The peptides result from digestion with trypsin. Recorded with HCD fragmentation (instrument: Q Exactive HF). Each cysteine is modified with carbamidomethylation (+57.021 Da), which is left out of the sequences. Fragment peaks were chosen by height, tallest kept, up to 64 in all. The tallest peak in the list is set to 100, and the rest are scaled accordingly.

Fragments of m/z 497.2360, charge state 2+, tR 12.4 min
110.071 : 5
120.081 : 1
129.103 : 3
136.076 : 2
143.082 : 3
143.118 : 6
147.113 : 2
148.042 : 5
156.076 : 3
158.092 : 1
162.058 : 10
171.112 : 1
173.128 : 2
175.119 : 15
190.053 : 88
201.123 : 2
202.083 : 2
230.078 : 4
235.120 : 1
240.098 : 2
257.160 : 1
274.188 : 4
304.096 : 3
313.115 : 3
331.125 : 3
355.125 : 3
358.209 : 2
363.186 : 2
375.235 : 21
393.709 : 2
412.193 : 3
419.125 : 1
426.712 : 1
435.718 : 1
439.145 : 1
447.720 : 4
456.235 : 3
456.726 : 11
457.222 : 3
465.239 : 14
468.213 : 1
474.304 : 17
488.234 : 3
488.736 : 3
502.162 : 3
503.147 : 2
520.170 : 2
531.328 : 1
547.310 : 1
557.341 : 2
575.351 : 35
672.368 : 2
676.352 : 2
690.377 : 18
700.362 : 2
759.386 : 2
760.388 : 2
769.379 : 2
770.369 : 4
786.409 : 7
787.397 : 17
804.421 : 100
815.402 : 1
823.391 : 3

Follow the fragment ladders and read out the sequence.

A precursor at m/z 497.2360 with charge 2+ means a neutral mass of 992.457 Da.

y ions: C-terminus first, starting mass water plus a proton (19.018):
y1 175.119: +156.101 = R
y2 274.188: +99.069 = V
y3 375.235: +101.047 = T
y4 474.304: +99.069 = V
y5 575.351: +101.047 = T
y6 690.377: +115.026 = D
y7 804.421: +114.044 = N
Final y -> MH+: 189.04 = M(+15.99) with the terminal +42.01

Start at 1.007 (a proton) and follow the b series from the N-terminus:
b1 190.053: +189.046 = M(+15.99) with the terminal +42.01
b2 304.096: +114.043 = N
b3 419.125: +115.029 = D
b4 520.170: +101.045 = T

We match the spectrum to [Acetyl]-M[Oxidation]NDTVTVR, calculated mass 992.460 Da.

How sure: 0.99
Interpreted peaks:
- y1-NH3, 158.092
- a1, 162.058
- internal-TV-CO, 173.128
- y1, 175.119
- b1, 190.053
- internal-TV, 201.123
- internal-ND-CO, 202.083
- internal-ND, 230.078
- b2-CH4SO, 240.098
- y2-NH3, 257.160
- y2, 274.188
- b2, 304.096
- internal-NDT-H2O, 313.115
- internal-NDT, 331.125
- b3-CH4SO, 355.125
- y3-NH3, 358.209
- y3, 375.235
- y7-H2O++, 393.709
- b3, 419.125
- precursor-CH4SO++, 465.239
- y4, 474.304
- precursor-H2O++, 488.234
- precursor-H2O++ 13C, 488.736
- b4-H2O, 502.162
- b4-NH3, 503.147
- b4, 520.170
- y5-H2O, 557.341
- y5, 575.351
- y6-H2O, 672.368
- y6, 690.377
- y7-H2O, 786.409
- y7-NH3, 787.397
- y7, 804.421